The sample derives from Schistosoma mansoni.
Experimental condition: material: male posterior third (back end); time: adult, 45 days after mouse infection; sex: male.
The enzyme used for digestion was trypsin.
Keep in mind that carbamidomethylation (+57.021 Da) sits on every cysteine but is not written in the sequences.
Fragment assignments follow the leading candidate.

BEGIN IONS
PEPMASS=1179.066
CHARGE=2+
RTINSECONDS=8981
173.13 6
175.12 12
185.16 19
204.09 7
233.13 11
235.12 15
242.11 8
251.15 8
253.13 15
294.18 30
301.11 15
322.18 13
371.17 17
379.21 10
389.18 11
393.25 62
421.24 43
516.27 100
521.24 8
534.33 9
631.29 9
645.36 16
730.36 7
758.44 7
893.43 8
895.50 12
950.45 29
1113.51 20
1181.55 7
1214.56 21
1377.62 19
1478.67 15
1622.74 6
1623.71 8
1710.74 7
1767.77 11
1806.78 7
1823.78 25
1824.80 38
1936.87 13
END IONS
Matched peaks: 175.12 (y1), 379.21 (y3), 516.27 (y4), 631.29 (y5), 730.36 (y6), 893.43 (y7), 950.45 (y8), 1113.51 (y9), 1214.56 (y10), 1377.62 (y11), 1478.67 (y12), 1936.87 (y18), 322.18 (b3), 421.24 (b4), 534.33 (b5), 1806.78 (y17-NH3), 294.18 (a3), 393.25 (a4)
Proposed peptide: [Gln->pyro-Glu]-QPIVIGGSGSTYTYGYVDHGFR (0.99)
Molecular formula: C108H153N27O33
Monoisotopic mass: 2356.1124 Da
Backbone bonds with an ion: 14 of 21
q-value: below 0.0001
Organism: Schistosoma mansoni
Neutral mass: 2356.117 Da
Likely co-fragmented peptide: NADMSEEMQEDAIHIAAGAIDK (2+), giving 301.11 (b3), 645.36 (y7), 758.44 (y8), 895.50 (y9)